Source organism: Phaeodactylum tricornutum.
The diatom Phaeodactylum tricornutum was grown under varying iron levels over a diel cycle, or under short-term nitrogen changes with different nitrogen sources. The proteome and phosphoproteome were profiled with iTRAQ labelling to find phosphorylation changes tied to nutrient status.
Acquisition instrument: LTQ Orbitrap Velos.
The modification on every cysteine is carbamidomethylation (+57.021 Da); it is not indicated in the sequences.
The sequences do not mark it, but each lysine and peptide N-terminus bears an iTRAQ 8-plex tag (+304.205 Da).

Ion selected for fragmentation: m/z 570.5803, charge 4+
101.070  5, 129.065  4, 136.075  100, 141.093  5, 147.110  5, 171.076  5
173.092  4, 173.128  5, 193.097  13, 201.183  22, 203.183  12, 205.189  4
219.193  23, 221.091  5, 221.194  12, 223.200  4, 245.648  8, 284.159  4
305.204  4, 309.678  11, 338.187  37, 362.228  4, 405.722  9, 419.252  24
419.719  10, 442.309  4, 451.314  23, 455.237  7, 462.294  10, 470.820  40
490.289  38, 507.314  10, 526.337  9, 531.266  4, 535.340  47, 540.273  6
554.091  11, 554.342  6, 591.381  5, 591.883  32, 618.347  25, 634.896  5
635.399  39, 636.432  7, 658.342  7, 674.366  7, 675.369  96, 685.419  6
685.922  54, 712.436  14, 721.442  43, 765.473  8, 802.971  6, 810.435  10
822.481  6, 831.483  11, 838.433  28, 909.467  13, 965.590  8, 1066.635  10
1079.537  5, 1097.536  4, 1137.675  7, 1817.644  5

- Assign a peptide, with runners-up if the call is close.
  GGAQGYATSLEGKK
Confidence: confident

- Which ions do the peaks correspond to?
  101.07 is imm Q; 129.07 is int. GA; 136.08 is imm Y; 173.09 is int. AT; 193.10 is int. GY-CO; 221.09 is int. GY; 362.23 is b_1; 419.25 is b_2; 442.31 is y_2 2+; 451.31 is y_1; 462.29 is a_3; 470.82 is y_3 2+; 490.29 is b_3; 526.34 is y_4-H2O 2+; 535.34 is y_4 2+; 591.88 is y_5 2+; 618.35 is b_4; 635.40 is y_6 2+; 658.34 is b_5-NH3; 675.37 is b_5; 685.92 is y_7 2+; 712.44 is y_8-H2O 2+; 721.44 is y_8 2+; 802.97 is y_9 2+; 810.44 is a_6; 822.48 is y_10-H2O 2+; 831.48 is y_10 2+; 838.43 is b_6; 909.47 is b_7; 1079.54 is b_9-H2O; 1097.54 is b_9

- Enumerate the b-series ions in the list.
  b1, b2, b3, b4, b5, b6, b7 and b9.

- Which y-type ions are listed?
  y1, y2, y3, y4, y5, y6, y7, y8, y9 and y10.